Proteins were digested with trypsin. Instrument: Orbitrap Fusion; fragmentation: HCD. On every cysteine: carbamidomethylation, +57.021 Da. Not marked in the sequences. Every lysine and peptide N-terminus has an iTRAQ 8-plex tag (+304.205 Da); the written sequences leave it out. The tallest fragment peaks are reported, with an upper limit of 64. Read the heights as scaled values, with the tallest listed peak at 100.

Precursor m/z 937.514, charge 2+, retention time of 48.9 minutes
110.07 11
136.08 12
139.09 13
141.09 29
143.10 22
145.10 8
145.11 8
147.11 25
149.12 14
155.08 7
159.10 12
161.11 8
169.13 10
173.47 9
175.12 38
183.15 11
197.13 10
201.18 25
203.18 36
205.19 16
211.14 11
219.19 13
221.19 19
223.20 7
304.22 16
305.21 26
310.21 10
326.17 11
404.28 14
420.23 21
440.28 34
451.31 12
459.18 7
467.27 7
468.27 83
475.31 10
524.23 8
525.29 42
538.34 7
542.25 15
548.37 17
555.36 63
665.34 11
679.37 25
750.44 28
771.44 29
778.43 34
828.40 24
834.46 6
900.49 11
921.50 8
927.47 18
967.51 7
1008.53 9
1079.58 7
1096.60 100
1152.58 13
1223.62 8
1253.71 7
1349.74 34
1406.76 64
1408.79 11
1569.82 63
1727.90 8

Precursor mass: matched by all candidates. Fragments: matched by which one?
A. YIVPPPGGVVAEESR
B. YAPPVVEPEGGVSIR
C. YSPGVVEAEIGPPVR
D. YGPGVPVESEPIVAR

The peptide is YGPGVPVESEPIVAR (D).

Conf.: 0.99
What each peak is:
imm(Y) 136.08
int(GP) 155.08
int(VP-CO) 169.13
y1 175.12
int(PI-CO) 183.15
int(VP) 197.13
int(PI) 211.14
int(PIV) 310.21
int(PVE) 326.17
a1 440.28
b1 468.27
b2 525.29
y5-NH3 538.34
y5 555.36
b4 679.37
a5 750.44
y7 771.44
b5 778.43
y8 900.49
y10-NH3 1079.58
y10 1096.60
y13 1349.74
y14 1406.76